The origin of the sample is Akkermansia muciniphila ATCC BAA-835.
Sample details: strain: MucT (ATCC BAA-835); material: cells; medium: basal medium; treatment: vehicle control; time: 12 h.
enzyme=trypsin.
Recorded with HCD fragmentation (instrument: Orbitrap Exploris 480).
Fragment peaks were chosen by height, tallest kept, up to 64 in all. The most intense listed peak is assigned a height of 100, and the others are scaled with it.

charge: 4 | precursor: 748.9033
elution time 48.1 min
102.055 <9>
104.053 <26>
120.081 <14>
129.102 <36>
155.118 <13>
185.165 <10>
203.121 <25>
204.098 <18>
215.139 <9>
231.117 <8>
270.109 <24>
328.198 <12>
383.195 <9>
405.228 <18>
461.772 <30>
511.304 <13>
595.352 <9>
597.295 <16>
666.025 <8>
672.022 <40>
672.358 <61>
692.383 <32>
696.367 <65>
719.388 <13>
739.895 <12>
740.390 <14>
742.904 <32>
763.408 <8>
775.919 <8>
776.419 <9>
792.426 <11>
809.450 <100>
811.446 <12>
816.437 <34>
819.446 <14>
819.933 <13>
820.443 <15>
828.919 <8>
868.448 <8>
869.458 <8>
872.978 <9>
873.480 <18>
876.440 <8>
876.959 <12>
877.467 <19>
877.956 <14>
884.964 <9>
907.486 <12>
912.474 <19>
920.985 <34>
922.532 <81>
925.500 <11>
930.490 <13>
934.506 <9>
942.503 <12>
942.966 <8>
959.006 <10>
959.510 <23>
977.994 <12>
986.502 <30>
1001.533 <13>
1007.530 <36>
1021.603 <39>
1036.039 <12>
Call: KAQPGDVILVMSNGGFEGIHAKLLEALNA - 0.90
Modifications: none | Calculated mass: 2991.5852 Da | Protein match: UDP-N-acetylmuramate (Amuc_0681, B2UPY3) | Protein positions: 432-460 | Taxon: Akkermansia muciniphila
Matched peaks:
102.055 <9> <Imm-E>
104.053 <26> <Imm-M>
120.081 <14> <Imm-F>
129.102 <36> <n/a>
155.118 <13> <n/a>
185.165 <10> <n/a>
203.121 <25> <internal VM-CO>
204.098 <18> <y2>
215.139 <9> <n/a>
231.117 <8> <internal VM>
270.109 <24> <internal PGD>
328.198 <12> <b3>
383.195 <9> <n/a>
405.228 <18> <b8++>
461.772 <30> <b9++>
511.304 <13> <b10++>
595.352 <9> <n/a>
597.295 <16> <b6>
666.025 <8> <n/a>
672.022 <40> <n/a>
672.358 <61> <n/a>
692.383 <32> <n/a>
696.367 <65> <b7>
719.388 <13> <n/a>
739.895 <12> <n/a>
740.390 <14> <n/a>
742.904 <32> <n/a>
763.408 <8> <y14++>
775.919 <8> <n/a>
776.419 <9> <n/a>
792.426 <11> <b8-NH3>
809.450 <100> <b8>
811.446 <12> <y16-H2O++>
816.437 <34> <n/a>
819.446 <14> <n/a>
819.933 <13> <n/a>
820.443 <15> <y16++>
828.919 <8> <n/a>
868.448 <8> <y17-H2O++>
869.458 <8> <n/a>
872.978 <9> <n/a>
873.480 <18> <n/a>
876.440 <8> <n/a>
876.959 <12> <n/a>
877.467 <19> <y17++>
877.956 <14> <n/a>
884.964 <9> <n/a>
907.486 <12> <n/a>
912.474 <19> <y18-NH3++>
920.985 <34> <y18++>
922.532 <81> <b9>
925.500 <11> <n/a>
930.490 <13> <b27+++>
934.506 <9> <n/a>
942.503 <12> <n/a>
942.966 <8> <n/a>
959.006 <10> <n/a>
959.510 <23> <n/a>
977.994 <12> <y19-NH3++>
986.502 <30> <y19++>
1001.533 <13> <n/a>
1007.530 <36> <n/a>
1021.603 <39> <b10>
1036.039 <12> <y20++>